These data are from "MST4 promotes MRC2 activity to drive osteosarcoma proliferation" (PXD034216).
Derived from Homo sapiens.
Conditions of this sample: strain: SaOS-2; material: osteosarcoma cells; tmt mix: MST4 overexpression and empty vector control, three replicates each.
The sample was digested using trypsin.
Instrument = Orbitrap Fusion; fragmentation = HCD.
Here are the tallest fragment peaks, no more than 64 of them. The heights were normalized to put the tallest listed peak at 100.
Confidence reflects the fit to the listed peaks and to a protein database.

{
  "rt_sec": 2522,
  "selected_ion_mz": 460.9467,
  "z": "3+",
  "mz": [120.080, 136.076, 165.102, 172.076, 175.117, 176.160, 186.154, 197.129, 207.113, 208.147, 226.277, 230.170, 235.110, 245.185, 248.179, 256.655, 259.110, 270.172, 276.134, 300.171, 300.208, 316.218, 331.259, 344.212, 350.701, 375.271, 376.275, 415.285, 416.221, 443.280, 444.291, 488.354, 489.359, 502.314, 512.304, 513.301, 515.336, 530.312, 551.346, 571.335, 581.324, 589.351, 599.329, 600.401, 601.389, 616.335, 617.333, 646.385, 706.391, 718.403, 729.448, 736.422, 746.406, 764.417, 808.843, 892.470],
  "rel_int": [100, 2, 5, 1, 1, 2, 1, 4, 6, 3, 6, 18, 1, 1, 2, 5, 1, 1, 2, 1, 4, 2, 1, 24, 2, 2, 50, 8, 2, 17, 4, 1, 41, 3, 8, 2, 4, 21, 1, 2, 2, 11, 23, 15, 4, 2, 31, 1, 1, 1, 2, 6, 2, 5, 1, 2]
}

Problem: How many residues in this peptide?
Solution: 8 residues in total.

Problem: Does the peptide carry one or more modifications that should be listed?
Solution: Modified: yes (a TMT 6/10/11-plex tag on the N-terminus and a TMT 6/10/11-plex tag on K8).

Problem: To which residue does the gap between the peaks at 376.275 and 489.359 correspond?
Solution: That is a gap of 113.084, so it matches leucine or isoleucine (L/I) (residue mass 113.084).

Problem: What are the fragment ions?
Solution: [(376.275, "y1 +K[TMT6plex]"), (489.359, "y2 +L"), (245.185, "y2 2+"), (344.212, "b1 +[TMT6plex]-N"), (443.280, "b2 +V"), (530.312, "b3 +S"), (764.417, "b5 +SF"), (892.470, "b6 +Q"), (512.304, "b3-H2O"), (599.329, "b4-H2O"), (746.406, "b5-H2O"), (316.218, "a1"), (415.285, "a2"), (502.314, "a3"), (736.422, "a5"), (276.134, "internal FQ"), (120.080, "imm(F)"), (230.170, "intact tag")]

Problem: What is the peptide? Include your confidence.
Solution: [TMT6plex]-NVSSFQLK[TMT6plex]
Match probability: 98%

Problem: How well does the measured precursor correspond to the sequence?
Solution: We calculate m/z 460.9466, so the error is +0.3 ppm.

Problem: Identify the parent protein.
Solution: SWI/SNF-related matrix-associated actin-dependent regulator of chromatin subfamily A member 1 (SMARCA1, P28370), residues 60 to 67.